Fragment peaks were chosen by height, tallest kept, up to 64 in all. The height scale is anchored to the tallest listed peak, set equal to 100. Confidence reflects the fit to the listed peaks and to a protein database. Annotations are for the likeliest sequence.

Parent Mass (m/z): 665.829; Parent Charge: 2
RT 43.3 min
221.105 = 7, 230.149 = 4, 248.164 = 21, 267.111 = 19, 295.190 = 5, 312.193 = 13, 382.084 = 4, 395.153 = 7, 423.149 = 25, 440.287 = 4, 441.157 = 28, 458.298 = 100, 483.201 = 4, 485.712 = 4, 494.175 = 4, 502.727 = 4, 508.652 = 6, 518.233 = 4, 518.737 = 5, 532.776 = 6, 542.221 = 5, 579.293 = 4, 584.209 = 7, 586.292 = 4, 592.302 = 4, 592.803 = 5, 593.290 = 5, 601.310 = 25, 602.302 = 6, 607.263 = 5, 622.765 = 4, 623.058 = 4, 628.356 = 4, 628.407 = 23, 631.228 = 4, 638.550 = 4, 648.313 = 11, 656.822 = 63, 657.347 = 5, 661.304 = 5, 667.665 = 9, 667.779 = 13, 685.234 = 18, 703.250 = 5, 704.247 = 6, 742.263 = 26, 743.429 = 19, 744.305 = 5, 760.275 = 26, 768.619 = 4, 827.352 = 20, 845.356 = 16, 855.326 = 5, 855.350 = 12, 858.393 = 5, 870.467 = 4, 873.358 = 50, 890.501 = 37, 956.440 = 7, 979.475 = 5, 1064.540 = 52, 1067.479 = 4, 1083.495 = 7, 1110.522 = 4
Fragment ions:
  248.164 y2
  458.298 y4
  628.407 y6
  743.429 y7
  890.501 y8
  1064.540 y9
  532.776 y9^2
  601.310 y10^2
  267.111 b2
  441.157 b3
  703.250 b5
  760.275 b6
  873.358 b7
  485.712 b8^2
  1083.495 b9
  230.149 y2-H2O
  440.287 y4-H2O
  592.302 y10-H2O^2
  592.803 y10-NH3^2
  423.149 b3-H2O
  685.234 b5-H2O
  742.263 b6-H2O
  855.350 b7-H2O
  656.822 precursor-H2O^2
  312.193 internal PIT
  494.175 internal C[Propionamide]FDG
Ranked matches: {"EHC[Propionamide]FDGIPITK": 0.99}
Modifications: propionamide on C3
Cleavages seen: 9 of 10
Organism: Homo sapiens
Measured neutral mass: 1329.643 Da

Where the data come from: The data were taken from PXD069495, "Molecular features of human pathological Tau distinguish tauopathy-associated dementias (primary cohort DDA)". Sample organism: Homo sapiens. Sample conditions: material: cerebral cortex; clinical group: chronic traumatic encephalopathy; extract: sarkosyl-insoluble fraction. Proteins were digested with trypsin. Mass spectrometer used: timsTOF Pro.